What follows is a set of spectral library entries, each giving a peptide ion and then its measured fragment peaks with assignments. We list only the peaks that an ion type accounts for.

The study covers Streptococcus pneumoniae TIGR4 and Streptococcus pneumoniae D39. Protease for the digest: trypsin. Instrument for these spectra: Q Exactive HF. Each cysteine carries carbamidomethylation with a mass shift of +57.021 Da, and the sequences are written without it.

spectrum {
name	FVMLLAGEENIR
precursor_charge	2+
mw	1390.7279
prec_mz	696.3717
788.388:100 y7
247.143:92 b2
219.149:88 a2
120.080:69 imm F
901.477:59 y8
717.358:54 y6
1145.598:33 y10
378.184:32 b3
175.120:29 y1
1014.543:24 y9
531.282:14 y4
}
Probability: 99%

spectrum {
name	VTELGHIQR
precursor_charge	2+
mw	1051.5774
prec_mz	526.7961
610.344:100 y5
173.128:45 a2
723.421:39 y6
852.461:28 y7
312.156:27 b3-H2O
362.216:26 y6++
175.118:24 y1
477.260:22 y8++
416.265:21 y3
303.179:20 y2
417.731:19 y7-H2O++
201.126:18 b2
102.055:17 imm E
553.315:17 y4
110.072:13 imm H
277.164:13 y4++
305.675:12 y5++
86.097:12 imm L/I
74.061:10 imm T
}
Probability: 99%